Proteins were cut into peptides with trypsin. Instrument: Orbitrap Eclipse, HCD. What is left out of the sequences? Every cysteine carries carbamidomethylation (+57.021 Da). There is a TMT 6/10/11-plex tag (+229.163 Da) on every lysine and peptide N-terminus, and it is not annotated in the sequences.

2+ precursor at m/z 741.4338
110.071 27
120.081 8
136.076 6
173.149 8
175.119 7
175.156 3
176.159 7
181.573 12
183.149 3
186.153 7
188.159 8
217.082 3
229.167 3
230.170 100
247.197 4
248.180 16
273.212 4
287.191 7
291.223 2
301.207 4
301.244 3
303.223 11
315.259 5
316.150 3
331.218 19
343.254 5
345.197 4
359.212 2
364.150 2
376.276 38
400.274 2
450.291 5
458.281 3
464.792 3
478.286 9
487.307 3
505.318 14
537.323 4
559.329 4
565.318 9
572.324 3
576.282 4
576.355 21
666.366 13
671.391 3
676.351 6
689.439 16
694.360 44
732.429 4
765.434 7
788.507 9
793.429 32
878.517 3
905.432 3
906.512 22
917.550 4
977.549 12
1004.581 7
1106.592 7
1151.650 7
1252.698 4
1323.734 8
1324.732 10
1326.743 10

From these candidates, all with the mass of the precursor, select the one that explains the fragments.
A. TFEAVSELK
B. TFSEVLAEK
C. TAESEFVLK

Selected: B, TFSEVLAEK. Series b and y, matched ions: 6 for A, 16 for B and 4 for C.

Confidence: 99%
Assigned peaks: 120.081 (imm F), 217.082 (SE internal), 230.170 (whole tag), 303.223 (a1), 316.150 (SEV internal), 331.218 (b1), 364.150 (FSE internal), 376.276 (y1), 450.291 (a2), 478.286 (b2), 487.307 (y2-H2O), 505.318 (y2), 537.323 (a3), 559.329 (y3-NH3), 565.318 (b3), 576.355 (y3), 666.366 (a4), 676.351 (b4-H2O), 689.439 (y4), 694.360 (b4), 732.429 (precursor-H2O^2), 765.434 (a5), 788.507 (y5), 793.429 (b5), 878.517 (a6), 906.512 (b6), 917.550 (y6), 977.549 (b7), 1004.581 (y7), 1106.592 (b8), 1151.650 (y8)